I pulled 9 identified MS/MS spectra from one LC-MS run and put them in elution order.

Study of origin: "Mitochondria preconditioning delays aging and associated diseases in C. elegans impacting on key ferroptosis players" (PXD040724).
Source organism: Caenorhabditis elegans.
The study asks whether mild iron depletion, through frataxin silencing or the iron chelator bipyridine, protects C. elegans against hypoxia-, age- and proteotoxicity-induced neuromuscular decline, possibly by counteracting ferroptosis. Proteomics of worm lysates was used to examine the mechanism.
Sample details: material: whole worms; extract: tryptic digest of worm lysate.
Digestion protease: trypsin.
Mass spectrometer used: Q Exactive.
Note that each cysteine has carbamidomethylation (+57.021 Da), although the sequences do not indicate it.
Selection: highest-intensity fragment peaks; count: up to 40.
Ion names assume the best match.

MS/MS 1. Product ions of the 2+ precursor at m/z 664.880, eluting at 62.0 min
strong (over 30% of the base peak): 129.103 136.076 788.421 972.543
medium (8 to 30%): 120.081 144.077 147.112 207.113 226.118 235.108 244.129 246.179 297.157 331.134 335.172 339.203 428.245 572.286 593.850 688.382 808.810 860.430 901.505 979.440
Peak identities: 147.11 y_1 +K | 788.42 y_6 | 901.51 y_7 +I | 972.54 y_8 +A | 244.13 b_3 +AAT | 428.25 b_5 +LA | 129.10 y_1-H2O | 226.12 b_3-H2O | 339.20 b_4-H2O
Putative peptide: AATLAILEENRK
Estimated confidence: 0.99
Calculated monoisotopic mass: 1327.7460 Da
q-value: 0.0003
Protein's organism: Caenorhabditis elegans

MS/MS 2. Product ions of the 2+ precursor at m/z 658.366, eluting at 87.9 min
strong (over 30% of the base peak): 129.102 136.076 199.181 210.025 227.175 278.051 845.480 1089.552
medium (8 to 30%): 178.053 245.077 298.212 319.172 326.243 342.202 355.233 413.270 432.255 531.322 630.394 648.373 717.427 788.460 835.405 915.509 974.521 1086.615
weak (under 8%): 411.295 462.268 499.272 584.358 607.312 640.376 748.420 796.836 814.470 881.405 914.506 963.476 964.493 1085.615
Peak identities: 319.17 y_3 +GSR | 432.26 y_4 +I | 531.32 y_5 +V | 630.39 y_6 +V | 717.43 y_7 +S | 788.46 y_8 +A | 845.48 y_9 +G | 974.52 y_10 +E | 1089.55 y_11 +D | 227.18 b_2 +LL | 342.20 b_3 +D | 199.18 a_2 | 245.08 int(DE)
Putative peptide: LLDEGASVVIGSR
Estimated confidence: 0.99
Calculated monoisotopic mass: 1314.7143 Da
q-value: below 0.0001
Protein's organism: Caenorhabditis elegans

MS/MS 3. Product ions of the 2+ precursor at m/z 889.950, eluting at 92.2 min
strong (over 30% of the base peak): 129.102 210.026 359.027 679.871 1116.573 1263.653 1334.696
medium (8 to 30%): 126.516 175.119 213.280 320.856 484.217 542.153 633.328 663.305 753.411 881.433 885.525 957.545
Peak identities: 175.12 y_1 +R | 885.53 y_9 | 1116.57 y_11 +CA | 1263.65 y_12 +F | 1334.70 y_13 +A | 663.31 b_7 | 881.43 parent-NH3 2+
Putative peptide: GSGDKAFCAGGDVLAVVR
Estimated confidence: 0.90
Calculated monoisotopic mass: 1777.8781 Da
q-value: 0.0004
Protein's organism: Caenorhabditis elegans

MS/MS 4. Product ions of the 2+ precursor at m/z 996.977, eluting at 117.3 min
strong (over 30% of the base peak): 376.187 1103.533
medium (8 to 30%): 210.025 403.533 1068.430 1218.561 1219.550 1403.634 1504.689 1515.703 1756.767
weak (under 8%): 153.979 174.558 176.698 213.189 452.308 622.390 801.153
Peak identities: 1103.53 y_10 | 1218.56 y_11 +D | 1403.63 y_13 +GQ | 1504.69 y_14 +T | 376.19 b_3 +LFD
Putative peptide: LFDITGQDPSNGLNNMTR
Estimated confidence: 0.90
Calculated monoisotopic mass: 1991.9371 Da
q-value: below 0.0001
Protein's organism: Caenorhabditis elegans

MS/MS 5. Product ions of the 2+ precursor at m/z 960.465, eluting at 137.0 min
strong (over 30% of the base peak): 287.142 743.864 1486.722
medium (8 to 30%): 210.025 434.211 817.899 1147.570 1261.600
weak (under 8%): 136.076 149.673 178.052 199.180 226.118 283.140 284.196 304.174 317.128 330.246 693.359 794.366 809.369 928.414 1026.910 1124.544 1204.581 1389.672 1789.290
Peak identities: 693.36 y_6 | 1147.57 y_10 | 1204.58 y_11 +G | 1261.60 y_12 +G | 1389.67 y_14 +GA | 287.14 b_2 +(+42.01)-MI | 434.21 b_3 +F | 1486.72 b_14 | 743.86 b_14 2+ | 226.12 int(PGA) | 283.14 int(PGAG)
Putative peptide: (+42.01)-MIFPGAGGPELDKMASEK
Estimated confidence: 0.90
Calculated monoisotopic mass: 1918.9169 Da
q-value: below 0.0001
Protein's organism: Caenorhabditis elegans

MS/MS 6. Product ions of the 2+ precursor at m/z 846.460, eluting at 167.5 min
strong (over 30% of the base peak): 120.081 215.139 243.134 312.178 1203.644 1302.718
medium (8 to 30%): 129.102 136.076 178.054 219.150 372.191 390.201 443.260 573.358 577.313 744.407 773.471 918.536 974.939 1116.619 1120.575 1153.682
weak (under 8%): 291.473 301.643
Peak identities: 573.36 y_5 | 773.47 y_7 +TV | 1116.62 y_10 +DDL | 1203.64 y_11 +S | 1302.72 y_12 +V | 243.13 b_2 +EL | 390.20 b_3 +F | 129.10 y_1-H2O | 372.19 b_3-H2O | 215.14 a_2 | 120.08 F immonium
Putative peptide: ELFVSDDLTVAELLK
Estimated confidence: 0.90
Calculated monoisotopic mass: 1690.9029 Da
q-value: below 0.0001
Protein's organism: Caenorhabditis elegans

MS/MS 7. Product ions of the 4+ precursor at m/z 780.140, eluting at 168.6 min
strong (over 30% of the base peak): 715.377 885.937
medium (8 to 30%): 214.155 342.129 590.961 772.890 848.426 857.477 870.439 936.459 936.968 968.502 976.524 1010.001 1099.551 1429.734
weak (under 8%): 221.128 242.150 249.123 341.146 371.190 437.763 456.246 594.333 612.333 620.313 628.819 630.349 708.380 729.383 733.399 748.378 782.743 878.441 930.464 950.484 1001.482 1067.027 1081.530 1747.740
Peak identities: 620.31 y_5 | 733.40 y_6 +L | 848.43 y_7 +D | 976.52 y_8 +K | 1429.73 y_12 | 715.38 y_12 2+ | 772.89 y_13 2+ +D | 885.94 y_15 2+ +PE | 590.96 y_15 3+ | 936.46 y_16 2+ +T | 1010.00 y_17 2+ +F | 242.15 b_2 +QI | 612.33 b_5 +IEQ | 968.50 b_9 | 1099.55 b_10 +M | 1001.48 y_17-NH3 2+ | 594.33 b_5-H2O | 708.38 b_6-NH3 | 950.48 b_9-H2O | 1081.53 b_10-H2O | 214.16 a_2 | 221.13 int(FT-CO) | 249.12 int(FT) | 341.15 int(PDQ) | 342.13 int(PED) | 371.19 int(IEQ) | 936.97 y_16 2+ iso1
Putative peptide: QIIEQIEGGMFTPEDPDQLKDLSNMLR
Estimated confidence: 0.90
Calculated monoisotopic mass: 3116.5158 Da
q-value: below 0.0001
Protein's organism: Caenorhabditis elegans

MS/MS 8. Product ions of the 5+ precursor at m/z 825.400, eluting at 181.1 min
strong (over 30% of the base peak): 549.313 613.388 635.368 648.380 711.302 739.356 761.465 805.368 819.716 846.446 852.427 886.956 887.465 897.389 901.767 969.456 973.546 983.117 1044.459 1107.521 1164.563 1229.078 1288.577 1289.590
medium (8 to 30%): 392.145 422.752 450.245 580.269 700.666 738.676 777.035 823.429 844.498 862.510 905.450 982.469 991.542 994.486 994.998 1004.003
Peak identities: 846.45 y_8 | 700.67 y_18 3+ | 1107.52 y_19 2+ +N | 738.68 y_19 3+ | 450.25 b_5 | 549.31 b_6 +V | 648.38 b_7 +V | 761.47 b_8 +L | 862.51 b_9 +T | 991.54 b_10 +E | 844.50 b_9-H2O | 422.75 b_9-H2O 2+ | 973.55 b_10-H2O | 1004.00 b_18-NH3 2+ | 392.15 int(DEF)
Putative peptide: GAHAIVVLTEWDEFVELNYSQIHNDMQHPAAIFDGR
Estimated confidence: 0.90
Calculated monoisotopic mass: 4121.9694 Da
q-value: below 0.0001
Protein's organism: Caenorhabditis elegans

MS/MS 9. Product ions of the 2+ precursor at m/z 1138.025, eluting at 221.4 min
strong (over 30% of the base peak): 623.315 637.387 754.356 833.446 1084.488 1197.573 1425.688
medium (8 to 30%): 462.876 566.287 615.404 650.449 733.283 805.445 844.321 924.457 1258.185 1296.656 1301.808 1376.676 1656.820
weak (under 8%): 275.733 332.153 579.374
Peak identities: 566.29 y_6 | 623.32 y_7 +G | 754.36 y_8 +M | 924.46 y_10 +GI | 1084.49 y_11 +C | 1197.57 y_12 +L | 1296.66 y_13 +V | 1425.69 y_14 +E | 733.28 b_7-H2O
Putative peptide: GTGLCMMVEVLCGIMGGSAFGK
Estimated confidence: 0.90
Calculated monoisotopic mass: 2274.0339 Da
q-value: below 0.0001
Protein's organism: Caenorhabditis elegans